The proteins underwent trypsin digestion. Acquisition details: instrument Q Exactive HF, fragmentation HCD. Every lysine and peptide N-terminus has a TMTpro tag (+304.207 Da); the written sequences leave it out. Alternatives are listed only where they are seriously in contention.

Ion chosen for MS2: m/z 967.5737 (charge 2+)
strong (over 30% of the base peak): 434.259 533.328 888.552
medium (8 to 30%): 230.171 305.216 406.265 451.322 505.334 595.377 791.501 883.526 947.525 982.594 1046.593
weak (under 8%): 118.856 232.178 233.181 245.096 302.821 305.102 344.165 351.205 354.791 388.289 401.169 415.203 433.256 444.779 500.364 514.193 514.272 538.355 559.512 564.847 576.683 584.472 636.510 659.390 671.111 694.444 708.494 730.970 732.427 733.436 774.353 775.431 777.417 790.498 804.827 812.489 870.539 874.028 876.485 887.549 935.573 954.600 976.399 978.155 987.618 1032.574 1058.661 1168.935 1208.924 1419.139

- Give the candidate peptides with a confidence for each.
  EVPM[+15.9949]VAVPPVGSK
Certainty: 99%
Not ruled out: none found

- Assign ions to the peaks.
  451.322 y1
538.355 y2
595.377 y3
694.444 y4
791.501 y5
888.552 y6
444.779 y6^2
987.618 y7
1058.661 y8
434.259 b1
533.328 b2
777.417 b4
876.485 b5
947.525 b6
1046.593 b7
870.539 y6-18
812.489 b5-64
883.526 b6-64
982.594 b7-64
406.265 a1
505.334 a2
935.573 parent-64^2
245.096 internal-PM[+15.9949]
344.165 internal-VPM[+15.9949]
351.205 internal-PPVG
415.203 internal-PM[+15.9949]VA
514.272 internal-PM[+15.9949]VAV
305.216 cleaved tag